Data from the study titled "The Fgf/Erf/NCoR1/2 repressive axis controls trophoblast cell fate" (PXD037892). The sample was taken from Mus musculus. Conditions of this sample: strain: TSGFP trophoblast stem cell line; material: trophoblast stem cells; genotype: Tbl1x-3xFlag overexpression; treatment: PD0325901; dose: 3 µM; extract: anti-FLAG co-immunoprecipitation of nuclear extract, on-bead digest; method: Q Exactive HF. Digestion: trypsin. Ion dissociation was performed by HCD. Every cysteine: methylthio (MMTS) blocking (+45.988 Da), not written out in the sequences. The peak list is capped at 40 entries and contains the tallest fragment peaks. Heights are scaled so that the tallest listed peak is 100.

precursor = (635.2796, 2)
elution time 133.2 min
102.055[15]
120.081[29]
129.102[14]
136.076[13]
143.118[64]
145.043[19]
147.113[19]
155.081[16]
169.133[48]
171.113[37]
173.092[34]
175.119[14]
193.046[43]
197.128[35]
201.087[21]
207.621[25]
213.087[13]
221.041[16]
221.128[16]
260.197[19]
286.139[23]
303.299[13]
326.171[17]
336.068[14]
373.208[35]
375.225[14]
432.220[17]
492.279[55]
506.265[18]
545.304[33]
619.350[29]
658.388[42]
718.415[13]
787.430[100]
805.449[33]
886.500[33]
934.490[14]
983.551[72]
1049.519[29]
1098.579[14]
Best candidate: ACDESVLMDLK 99%
Modified residues: only the fixed ones
Molecular formula: C51H88N12O19S3
Calculated monoisotopic mass: 1268.5451 Da
Intensity explained: 35%
Bond coverage: 9 of 10
Protein's organism: Mus musculus
Peak annotations: {"147.11": "y1", "260.20": "y2", "375.23": "y3", "506.27": "y4", "619.35": "y5", "718.42": "y6", "805.45": "y7", "934.49": "y8", "1049.52": "y9", "221.04": "b2", "336.07": "b3", "129.10": "y1-H2O", "787.43": "y7-H2O", "193.05": "a2", "102.06": "imm E"}
Likely co-fragmented peptide: GLDPVEILQER, 2+, precursor 634.85. Ions: b2 171.11, y1 175.12, b3 286.14, y3 432.22, y4 545.30, y5 658.39, y7 886.50, y8 983.55, y9 1098.58